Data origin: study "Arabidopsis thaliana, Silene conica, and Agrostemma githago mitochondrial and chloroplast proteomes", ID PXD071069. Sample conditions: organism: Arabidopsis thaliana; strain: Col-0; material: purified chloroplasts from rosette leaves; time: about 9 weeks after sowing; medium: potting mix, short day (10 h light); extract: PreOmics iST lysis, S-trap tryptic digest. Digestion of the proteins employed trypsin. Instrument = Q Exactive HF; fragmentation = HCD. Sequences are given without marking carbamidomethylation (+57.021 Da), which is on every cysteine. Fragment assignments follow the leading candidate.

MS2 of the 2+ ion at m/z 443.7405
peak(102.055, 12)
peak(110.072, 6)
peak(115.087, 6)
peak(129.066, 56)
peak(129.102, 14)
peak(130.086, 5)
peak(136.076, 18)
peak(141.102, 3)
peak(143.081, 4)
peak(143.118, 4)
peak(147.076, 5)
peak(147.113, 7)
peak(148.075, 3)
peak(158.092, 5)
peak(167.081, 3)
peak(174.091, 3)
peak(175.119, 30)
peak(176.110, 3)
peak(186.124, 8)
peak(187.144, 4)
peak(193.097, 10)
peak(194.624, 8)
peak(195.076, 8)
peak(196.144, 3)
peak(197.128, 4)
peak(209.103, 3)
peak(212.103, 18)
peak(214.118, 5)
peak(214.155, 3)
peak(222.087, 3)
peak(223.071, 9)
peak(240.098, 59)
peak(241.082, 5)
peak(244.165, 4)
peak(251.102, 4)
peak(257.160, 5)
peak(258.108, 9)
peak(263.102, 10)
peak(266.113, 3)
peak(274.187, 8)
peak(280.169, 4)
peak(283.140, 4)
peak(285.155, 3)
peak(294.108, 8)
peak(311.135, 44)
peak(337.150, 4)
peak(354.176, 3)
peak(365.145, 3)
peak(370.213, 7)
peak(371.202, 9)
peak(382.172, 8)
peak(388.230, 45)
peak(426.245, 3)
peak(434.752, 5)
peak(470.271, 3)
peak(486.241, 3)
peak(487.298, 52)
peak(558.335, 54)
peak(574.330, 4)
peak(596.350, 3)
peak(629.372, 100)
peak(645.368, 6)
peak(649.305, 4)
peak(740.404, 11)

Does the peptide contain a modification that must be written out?
Modifications to report: none.

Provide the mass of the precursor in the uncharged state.
Take the m/z, subtract 1.00728, multiply what remains by 2, and you get 885.466 Da.

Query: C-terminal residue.
It is arginine (R).

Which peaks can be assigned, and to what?
175.119 = y1 +R | 274.187 = y2 +V | 388.230 = y3 +N | 487.298 = y4 +V | 558.335 = y5 +A | 629.372 = y6 +A | 258.108 = b2 +EQ | 158.092 = y1-NH3 | 257.160 = y2-NH3 | 371.202 = y3-NH3 | 470.271 = y4-NH3 | 740.404 = y7-NH3 | 240.098 = b2-H2O | 241.082 = b2-NH3 | 311.135 = b3-H2O | 382.172 = b4-H2O | 102.055 = a1 | 115.087 = internal-AA-CO | 143.081 = internal-AA | 186.124 = internal-VN-CO | 214.118 = internal-VN | 285.155 = internal-AVN

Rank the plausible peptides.
#1 EQAAVNVR (99%)